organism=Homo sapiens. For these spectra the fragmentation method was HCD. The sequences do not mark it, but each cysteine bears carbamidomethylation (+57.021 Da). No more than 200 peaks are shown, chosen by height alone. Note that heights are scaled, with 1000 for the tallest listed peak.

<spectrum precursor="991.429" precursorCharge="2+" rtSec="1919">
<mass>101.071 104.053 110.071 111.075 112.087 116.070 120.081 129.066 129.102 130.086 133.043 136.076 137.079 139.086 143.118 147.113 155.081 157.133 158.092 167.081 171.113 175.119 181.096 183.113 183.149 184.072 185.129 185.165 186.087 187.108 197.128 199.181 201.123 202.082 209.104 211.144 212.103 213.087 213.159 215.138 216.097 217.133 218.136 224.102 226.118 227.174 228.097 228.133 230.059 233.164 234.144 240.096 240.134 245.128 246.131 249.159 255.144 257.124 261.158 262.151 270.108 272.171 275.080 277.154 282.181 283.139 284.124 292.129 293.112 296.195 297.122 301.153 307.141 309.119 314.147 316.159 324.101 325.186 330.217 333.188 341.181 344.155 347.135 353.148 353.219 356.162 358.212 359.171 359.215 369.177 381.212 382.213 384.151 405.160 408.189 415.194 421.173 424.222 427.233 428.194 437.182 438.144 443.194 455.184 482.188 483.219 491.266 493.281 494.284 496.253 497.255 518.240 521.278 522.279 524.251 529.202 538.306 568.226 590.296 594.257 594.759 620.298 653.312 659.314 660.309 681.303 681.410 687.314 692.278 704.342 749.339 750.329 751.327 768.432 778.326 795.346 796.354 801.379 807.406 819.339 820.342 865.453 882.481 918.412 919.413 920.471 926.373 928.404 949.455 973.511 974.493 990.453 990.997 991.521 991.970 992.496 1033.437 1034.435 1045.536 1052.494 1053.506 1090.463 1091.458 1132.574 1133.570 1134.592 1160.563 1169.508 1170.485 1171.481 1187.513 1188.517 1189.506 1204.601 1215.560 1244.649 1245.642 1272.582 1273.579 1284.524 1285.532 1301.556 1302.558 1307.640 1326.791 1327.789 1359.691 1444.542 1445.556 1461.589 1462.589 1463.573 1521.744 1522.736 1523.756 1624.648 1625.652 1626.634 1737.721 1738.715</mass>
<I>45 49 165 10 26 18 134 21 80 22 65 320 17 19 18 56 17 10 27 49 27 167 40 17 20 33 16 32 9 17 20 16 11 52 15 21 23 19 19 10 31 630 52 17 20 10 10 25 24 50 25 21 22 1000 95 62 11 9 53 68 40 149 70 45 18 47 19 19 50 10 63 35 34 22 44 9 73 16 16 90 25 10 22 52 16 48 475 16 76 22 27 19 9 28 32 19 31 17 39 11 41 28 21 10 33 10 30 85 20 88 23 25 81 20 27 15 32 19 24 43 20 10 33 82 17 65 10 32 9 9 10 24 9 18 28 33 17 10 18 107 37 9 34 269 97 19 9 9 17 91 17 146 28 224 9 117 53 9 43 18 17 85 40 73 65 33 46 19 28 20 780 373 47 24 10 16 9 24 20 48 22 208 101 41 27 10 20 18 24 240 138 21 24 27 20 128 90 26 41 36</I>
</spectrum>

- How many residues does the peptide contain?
  It has 16 residues.

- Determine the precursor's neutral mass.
  1980.843 Da, where the mass equals 2 times (m/z − 1.00728).

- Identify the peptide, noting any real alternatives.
  1. PFLYCNPGDVCYYASR: 99%

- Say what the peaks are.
  175.12 y1, 262.15 y2, 333.19 y3, 496.25 y4, 659.31 y5, 819.34 y6, 918.41 y7, 1033.44 y8, 1090.46 y9, 1187.51 y10, 594.26 y10^2, 1301.56 y11, 1461.59 y12, 1624.65 y13, 1737.72 y14, 245.13 b2, 358.21 b3, 521.28 b4, 681.30 b5, 795.35 b6, 158.09 y1-NH3, 316.16 y3-NH3, 1169.51 y10-H2O, 1170.49 y10-NH3, 1284.52 y11-NH3, 1444.54 y12-NH3, 778.33 b6-NH3, 217.13 a2, 330.22 a3, 493.28 a4, 653.31 a5, 155.08 int PG, 212.10 int NP, 233.16 int FL-CO, 249.16 int LY-CO, 261.16 int FL, 270.11 int PGD, 275.08 int CN, 277.15 int LY, 324.10 int YC, 369.18 int PGDV, 384.15 int NPGD, 424.22 int FLY, 437.18 int LYC, 438.14 int YCN, 112.09 imm R-NH3, 120.08 imm F, 133.04 imm C(cam), 136.08 imm Y, 137.08 imm Y 13C, 218.14 a2 13C, 246.13 b2 13C, 359.22 b3 13C, 494.28 a4 13C, 497.26 y4 13C, 522.28 b4 13C, 594.76 y10^2 13C, 796.35 b6 13C, 820.34 y6 13C, 919.41 y7 13C, 1034.44 y8 13C, 1091.46 y9 13C, 1171.48 y10-NH3 13C, 1188.52 y10 13C, 1285.53 y11-NH3 13C, 1302.56 y11 13C, 1445.56 y12-NH3 13C, 1462.59 y12 13C, 1625.65 y13 13C, 1738.72 y14 13C